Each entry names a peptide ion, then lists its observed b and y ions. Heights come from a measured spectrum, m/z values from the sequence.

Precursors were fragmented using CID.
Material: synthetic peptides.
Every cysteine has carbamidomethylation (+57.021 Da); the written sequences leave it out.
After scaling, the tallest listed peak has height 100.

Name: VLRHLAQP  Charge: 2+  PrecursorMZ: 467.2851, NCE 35
213.1598[1] b2, 244.1292[1] y2,
283.1583[1] y5(2+), 310.2056[1] b5(2+),
315.1663[1] y3, 345.7241[2] b6(2+),
361.2088[1] y6(2+), 369.2609[1] b3,
409.7534[100] b7(2+), 428.2504[1] y4,
506.3198[1] b4, 565.3093[1] y5,
619.4039[4] b5, 690.4410[9] b6,
721.4104[1] y6, 818.4995[9] b7,
834.4944[1] y7

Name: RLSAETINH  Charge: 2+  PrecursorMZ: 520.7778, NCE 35
156.0768[25] y1, 270.1197[26] y2,
270.1924[26] b2, 279.1557[1] b5(2+),
307.1506[1] y5(2+), 329.6796[1] b6(2+),
357.2245[1] b3, 383.2037[4] y3,
386.1852[1] y7(2+), 386.2216[1] b7(2+),
428.2616[2] b4, 443.2431[2] b8(2+),
484.2514[14] y4, 557.3042[18] b5,
613.2940[2] y5, 658.3519[16] b6,
684.3311[1] y6, 771.3632[57] y7,
771.4359[57] b7, 884.4472[2] y8,
885.4789[100] b8

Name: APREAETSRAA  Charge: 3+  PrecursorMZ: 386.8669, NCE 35
161.0921[3] y2, 169.0972[2] b2,
202.6162[1] y4(2+), 227.6241[5] b4(2+),
253.1401[36] y5(2+), 263.1426[13] b5(2+),
317.1932[8] y3, 317.6614[8] y6(2+),
325.1983[2] b3, 327.6639[100] b6(2+),
353.1799[1] y7(2+), 378.1878[36] b7(2+),
404.2252[52] y4, 421.7038[2] b8(2+),
454.2408[5] b4, 495.7518[9] y9(2+),
499.7543[5] b9(2+), 505.2729[86] y5,
525.2780[12] b5, 535.2729[12] b10(2+),
544.2782[16] y10(2+), 634.3155[5] y6,
654.3206[20] b6, 705.3526[1] y7,
755.3682[1] b7

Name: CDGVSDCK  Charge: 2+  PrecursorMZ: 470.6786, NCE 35
147.1128[11] y1, 255.1048[4] y4(2+),
276.0649[32] b2, 307.1435[70] y2,
333.0863[26] b3, 333.1498[26] y6(2+),
390.6633[15] y7(2+), 422.1704[24] y3,
432.1548[62] b4, 509.2024[100] y4,
519.1868[3] b5, 608.2708[35] y5,
634.2137[41] b6, 665.2923[81] y6,
780.3193[9] y7, 794.2444[19] b7

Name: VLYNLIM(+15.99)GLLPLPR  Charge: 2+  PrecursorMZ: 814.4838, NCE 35
272.1717[11] y2, 376.2231[2] b3,
383.2527[1] y7(2+), 385.2558[6] y3,
482.3085[100] y4, 490.2660[1] b4,
513.3124[2] y9(2+), 595.3926[59] y5,
603.3501[8] b5, 626.8759[8] y11(2+),
708.4076[21] y12(2+), 708.4767[21] y6,
716.4341[10] b6, 765.4981[46] y7,
863.4695[12] b7, 912.5335[26] y8,
920.4910[4] b8, 1025.6176[18] y9,
1033.5751[36] b9, 1138.7017[4] y10,
1146.6592[61] b10, 1243.7119[5] b11,
1252.7446[6] y11, 1356.7959[18] b12,
1415.8079[2] y12, 1453.8488[3] b13

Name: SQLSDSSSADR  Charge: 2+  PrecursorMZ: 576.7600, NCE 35
175.1190[3] y1, 216.0979[53] b2,
268.1272[1] y5(2+), 290.1459[5] y2,
329.1819[27] b3, 361.1830[6] y3,
369.1566[1] y7(2+), 416.2140[9] b4,
448.2150[25] y4, 469.2147[11] y9(2+),
531.2409[17] b5, 533.2440[4] y10(2+),
535.2471[22] y5, 618.2729[6] b6,
622.2791[29] y6, 705.3050[8] b7,
737.3060[25] y7, 792.3370[3] b8,
824.3381[92] y8, 863.3741[3] b9,
937.4221[100] y9, 978.4011[5] b10,
1065.4807[1] y10

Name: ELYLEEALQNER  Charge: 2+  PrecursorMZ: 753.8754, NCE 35
243.1339[6] b2, 304.1616[14] y2,
406.1973[18] b3, 418.2045[67] y3,
494.7383[1] y8(2+), 519.2813[10] b4,
546.2631[100] y4, 551.2804[5] y9(2+),
632.8120[35] y10(2+), 648.3239[18] b5,
659.3471[65] y5, 689.3541[1] y11(2+),
730.3842[47] y6, 777.3665[15] b6,
848.4036[43] b7, 859.4268[62] y7,
961.4877[62] b8, 988.4694[61] y8,
1089.5463[34] b9, 1101.5535[27] y9,
1203.5892[11] b10, 1264.6168[12] y10,
1332.6318[9] b11

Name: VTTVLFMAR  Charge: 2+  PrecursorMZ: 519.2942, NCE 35
175.1190[8] y1, 201.1234[26] b2,
246.1561[17] y2, 302.1711[7] b3,
319.1782[4] y5(2+), 377.1966[32] y3,
401.2395[27] b4, 419.2362[20] y7(2+),
514.3235[2] b5, 524.2650[91] y4,
637.3490[90] y5, 661.3920[17] b6,
736.4174[25] y6, 792.4324[12] b7,
837.4651[100] y7, 863.4695[9] b8,
938.5128[6] y8

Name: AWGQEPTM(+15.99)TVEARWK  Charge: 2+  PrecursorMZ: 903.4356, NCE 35
258.1237[4] b2, 315.1452[3] b3,
333.1921[4] y2, 443.2037[8] b4,
445.2481[2] y7(2+), 489.2932[7] y3,
560.3303[31] y4, 569.2897[2] y9(2+),
572.2463[20] b5, 617.8161[19] y10(2+),
669.2991[4] b6, 682.3373[5] y11(2+),
689.3729[34] y5, 737.3432[7] b13(2+),
746.3666[8] y12(2+), 770.3468[7] b7,
774.8774[72] y13(2+), 788.4413[11] y6,
830.3828[15] b14(2+), 867.9171[16] y14(2+),
889.4890[23] y7, 917.3822[4] b8,
1018.4299[4] b9, 1036.5244[9] y8,
1117.4983[9] b10, 1137.5721[6] y9,
1234.6249[100] y10, 1246.5409[12] b11,
1317.5780[3] b12, 1363.6675[14] y11,
1473.6791[8] b13, 1491.7261[1] y12,
1548.7476[4] y13, 1659.7584[1] b14

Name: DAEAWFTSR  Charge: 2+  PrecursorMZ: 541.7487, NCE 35
175.1190[3] y1, 187.0713[18] b2,
262.1510[18] y2, 316.1139[31] b3,
348.6768[1] y5(2+), 363.1987[39] y3,
387.1510[53] b4, 448.7167[18] y7(2+),
484.2352[4] y8(2+), 510.2671[100] y4,
573.2303[56] b5, 696.3464[98] y5,
720.2988[25] b6, 767.3835[72] y6,
821.3464[17] b7, 896.4261[24] y7,
908.3785[6] b8, 967.4632[1] y8

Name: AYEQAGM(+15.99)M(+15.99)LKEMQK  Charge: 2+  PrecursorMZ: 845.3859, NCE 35
275.1714[10] y2, 364.1503[18] b3,
406.2119[28] y3, 462.2381[3] y7(2+),
492.2089[25] b4, 535.2545[65] y4,
563.2460[35] b5, 564.2665[22] y9(2+),
578.2623[8] b10(2+), 599.7851[24] y10(2+),
620.2675[6] b6, 663.3494[60] y5,
663.8143[60] y11(2+), 708.3038[26] b12(2+),
728.3356[66] y12(2+), 767.3029[23] b7,
772.3331[67] b13(2+), 776.4335[14] y6,
914.3383[17] b8, 923.4689[32] y7,
1027.4224[37] b9, 1070.5043[20] y8,
1127.5258[100] y9, 1155.5173[15] b10,
1198.5629[65] y10, 1284.5599[31] b11,
1326.6215[9] y11, 1415.6003[32] b12,
1455.6641[2] y12, 1543.6589[18] b13